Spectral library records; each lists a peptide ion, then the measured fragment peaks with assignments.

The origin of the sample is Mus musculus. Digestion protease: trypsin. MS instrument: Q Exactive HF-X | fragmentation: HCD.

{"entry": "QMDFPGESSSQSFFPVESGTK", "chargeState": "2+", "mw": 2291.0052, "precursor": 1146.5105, "mass": [167.081, 169.133, 175.119, 184.108, 232.111, 235.107, 243.079, 256.128, 260.106, 284.124, 305.181, 357.122, 358.105, 371.155, 375.132, 392.213, 431.189, 440.176, 458.186, 476.195, 477.183, 494.205, 503.245, 504.189, 505.177, 521.256, 522.192, 620.332, 655.266, 659.245, 673.277, 699.370, 717.376, 742.295, 760.309, 788.288, 864.445, 877.406, 885.911, 907.374, 959.446, 1011.514, 1054.446, 1098.543, 1128.995, 1137.515, 1209.577, 1226.607, 1227.594, 1250.559, 1251.578, 1313.634, 1379.622, 1400.666, 1487.701, 1557.630, 1575.637, 1616.742, 1673.761, 1752.817, 1770.823, 1773.734, 1917.898, 2032.922], "intensity": [82, 21, 19, 76, 83, 39, 102, 45, 133, 234, 97, 192, 202, 111, 325, 264, 23, 37, 27, 102, 81, 95, 38, 149, 84, 207, 116, 37, 33, 22, 78, 66, 999, 29, 36, 32, 313, 81, 421, 46, 75, 122, 106, 209, 35, 139, 33, 60, 38, 27, 20, 117, 30, 124, 216, 40, 21, 40, 95, 55, 521, 32, 45, 32], "ann": ["", "", "", "", "a2", "int(SF)", "b2-NH3", "", "b2", "int(PGE)", "y3", "b3-H2O", "b3-NH3", "int(PGES)", "b3", "y4", "int(FPGE)", "", "int(PGESS)", "", "", "", "y5-H2O", "b4-H2O", "b4-NH3", "y5", "", "", "", "b6-NH3", "", "y7-H2O", "y7", "", "", "b7-NH3", "y8", "y17-NH3^2+", "y17^2+", "", "y18^2+", "y9", "", "y10", "", "", "y11-NH3", "y11", "", "", "", "y12", "", "y13", "y14", "b14-H2O", "b14", "y15", "y16", "y17-H2O", "y17", "", "y18", "y19"]}
Confidence in the match: 0.99